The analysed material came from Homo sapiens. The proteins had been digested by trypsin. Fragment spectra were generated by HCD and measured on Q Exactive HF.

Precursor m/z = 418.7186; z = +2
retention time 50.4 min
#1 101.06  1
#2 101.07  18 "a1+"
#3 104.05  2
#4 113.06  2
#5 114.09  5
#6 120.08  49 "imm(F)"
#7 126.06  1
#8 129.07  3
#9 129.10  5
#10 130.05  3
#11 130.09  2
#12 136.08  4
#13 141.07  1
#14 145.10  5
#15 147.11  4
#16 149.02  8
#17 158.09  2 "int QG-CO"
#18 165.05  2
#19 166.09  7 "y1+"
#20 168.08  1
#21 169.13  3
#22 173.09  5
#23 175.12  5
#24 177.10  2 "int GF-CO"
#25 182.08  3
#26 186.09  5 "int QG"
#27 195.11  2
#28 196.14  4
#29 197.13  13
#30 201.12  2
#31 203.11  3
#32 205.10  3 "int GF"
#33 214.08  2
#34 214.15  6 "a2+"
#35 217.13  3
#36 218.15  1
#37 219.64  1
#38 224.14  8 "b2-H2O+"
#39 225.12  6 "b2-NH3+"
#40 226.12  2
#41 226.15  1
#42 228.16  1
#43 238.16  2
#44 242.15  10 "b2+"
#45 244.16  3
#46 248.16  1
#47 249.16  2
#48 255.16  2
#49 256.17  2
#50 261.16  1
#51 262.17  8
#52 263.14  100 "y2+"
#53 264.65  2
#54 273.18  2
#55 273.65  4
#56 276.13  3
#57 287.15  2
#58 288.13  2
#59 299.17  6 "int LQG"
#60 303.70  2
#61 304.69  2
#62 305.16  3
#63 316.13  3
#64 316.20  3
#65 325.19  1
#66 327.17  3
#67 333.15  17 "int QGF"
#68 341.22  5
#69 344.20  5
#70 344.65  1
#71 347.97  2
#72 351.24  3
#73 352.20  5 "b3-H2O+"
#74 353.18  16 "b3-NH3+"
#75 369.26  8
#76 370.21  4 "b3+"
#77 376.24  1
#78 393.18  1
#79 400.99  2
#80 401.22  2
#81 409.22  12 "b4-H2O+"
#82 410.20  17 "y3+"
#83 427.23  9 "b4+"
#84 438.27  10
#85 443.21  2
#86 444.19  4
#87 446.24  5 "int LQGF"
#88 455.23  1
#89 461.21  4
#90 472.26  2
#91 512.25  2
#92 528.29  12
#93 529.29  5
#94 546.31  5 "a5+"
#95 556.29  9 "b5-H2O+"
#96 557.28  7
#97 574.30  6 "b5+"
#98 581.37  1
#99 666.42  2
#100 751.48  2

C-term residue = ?
Phenylalanine [F].

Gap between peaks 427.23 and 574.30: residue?
Difference 147.07, in line with phenylalanine (F) (residue mass 147.07).

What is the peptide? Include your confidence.
#1 QLQGFPF, probable, 95%

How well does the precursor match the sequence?
The mass error is -0.2 ppm, as the calculated m/z is 418.7187.

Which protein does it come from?
U2 small nuclear ribonucleoprotein B'' (SNRPB2, P08579), residues 68 to 74.

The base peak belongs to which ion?
The peak at m/z 263.14 belongs to y2+, i.e. the last 2 residues (PF), charge 1+.